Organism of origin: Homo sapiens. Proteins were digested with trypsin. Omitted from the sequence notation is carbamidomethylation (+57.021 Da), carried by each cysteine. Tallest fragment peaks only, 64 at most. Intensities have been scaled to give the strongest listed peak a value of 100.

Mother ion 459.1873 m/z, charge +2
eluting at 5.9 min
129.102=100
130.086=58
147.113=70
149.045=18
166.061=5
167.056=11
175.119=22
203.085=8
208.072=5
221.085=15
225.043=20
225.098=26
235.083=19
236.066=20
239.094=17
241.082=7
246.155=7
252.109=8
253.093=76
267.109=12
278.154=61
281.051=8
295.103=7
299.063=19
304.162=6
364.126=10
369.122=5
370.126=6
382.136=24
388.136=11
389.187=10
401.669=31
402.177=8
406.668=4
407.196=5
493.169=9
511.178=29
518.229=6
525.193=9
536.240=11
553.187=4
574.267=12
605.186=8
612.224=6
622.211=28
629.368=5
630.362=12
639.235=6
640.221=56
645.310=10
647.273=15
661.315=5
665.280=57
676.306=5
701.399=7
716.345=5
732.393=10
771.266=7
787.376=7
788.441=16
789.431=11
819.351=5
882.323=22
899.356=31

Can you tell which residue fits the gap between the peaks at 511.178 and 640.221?
The gap amounts to 129.043; the matching residue is glutamate (E) at residue mass 129.043.

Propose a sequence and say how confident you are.
N[+0.9840]HEEEMK [secure, 99%]

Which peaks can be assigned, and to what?
m/z 147.113: y1
m/z 278.154: y2
m/z 407.196: y3
m/z 536.240: y4
m/z 665.280: y5
m/z 401.669: y6 2+
m/z 253.093: b2
m/z 382.136: b3
m/z 511.178: b4
m/z 640.221: b5
m/z 771.266: b6
m/z 129.102: y1-H2O
m/z 130.086: y1-NH3
m/z 389.187: y3-H2O
m/z 518.229: y4-H2O
m/z 647.273: y5-H2O
m/z 235.083: b2-H2O
m/z 236.066: b2-NH3
m/z 364.126: b3-H2O
m/z 493.169: b4-H2O
m/z 622.211: b5-H2O
m/z 225.098: a2
m/z 612.224: a5
m/z 267.109: HE internal
m/z 370.126: EEE-H2O internal
m/z 388.136: EEE internal
m/z 525.193: HEEE internal

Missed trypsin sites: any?
No missed sites.

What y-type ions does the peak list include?
y1, y2, y3, y4, y5 and y6.

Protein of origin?
Keratin, type I cytoskeletal 24 (KRT24, Q2M2I5), residues 282 to 288 (shared; other genes: 5).